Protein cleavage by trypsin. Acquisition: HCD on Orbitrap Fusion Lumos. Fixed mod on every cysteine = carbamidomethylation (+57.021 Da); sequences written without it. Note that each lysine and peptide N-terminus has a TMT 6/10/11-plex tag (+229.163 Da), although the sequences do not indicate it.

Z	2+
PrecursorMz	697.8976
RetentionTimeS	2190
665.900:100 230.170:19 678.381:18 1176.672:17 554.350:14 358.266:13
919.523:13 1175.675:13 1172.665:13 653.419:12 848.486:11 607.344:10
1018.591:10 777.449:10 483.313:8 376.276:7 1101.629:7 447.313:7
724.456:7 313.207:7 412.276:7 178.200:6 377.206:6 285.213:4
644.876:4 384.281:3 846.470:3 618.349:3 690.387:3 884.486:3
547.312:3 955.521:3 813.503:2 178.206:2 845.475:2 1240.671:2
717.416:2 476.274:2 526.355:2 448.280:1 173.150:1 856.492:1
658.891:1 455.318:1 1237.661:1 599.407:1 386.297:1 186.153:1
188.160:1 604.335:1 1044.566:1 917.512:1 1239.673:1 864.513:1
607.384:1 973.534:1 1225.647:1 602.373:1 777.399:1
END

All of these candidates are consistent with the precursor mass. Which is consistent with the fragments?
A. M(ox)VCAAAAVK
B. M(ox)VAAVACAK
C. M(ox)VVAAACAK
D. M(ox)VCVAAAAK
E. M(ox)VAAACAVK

M(ox)VAAVACAK (B). How many b and y ions match? 5 for A, 13 for B, 9 for C, 6 for D and 9 for E.

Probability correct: 99%
Assigned peaks: 665.900 -> precursor-CH4SO 2+; 230.170 -> tag ion; 678.381 -> y4; 554.350 -> b4-CH4SO; 358.266 -> y1-H2O; 919.523 -> y7; 653.419 -> b5-CH4SO; 848.486 -> y6; 607.344 -> y3; 1018.591 -> y8; 777.449 -> y5; 483.313 -> b3-CH4SO; 376.276 -> y1; 447.313 -> y2; 724.456 -> b6-CH4SO; 412.276 -> b2-CH4SO; 377.206 -> b1; 618.349 -> b4; 884.486 -> b7-CH4SO; 547.312 -> b3; 955.521 -> b8-CH4SO; 717.416 -> b5; 476.274 -> b2; 448.280 -> a2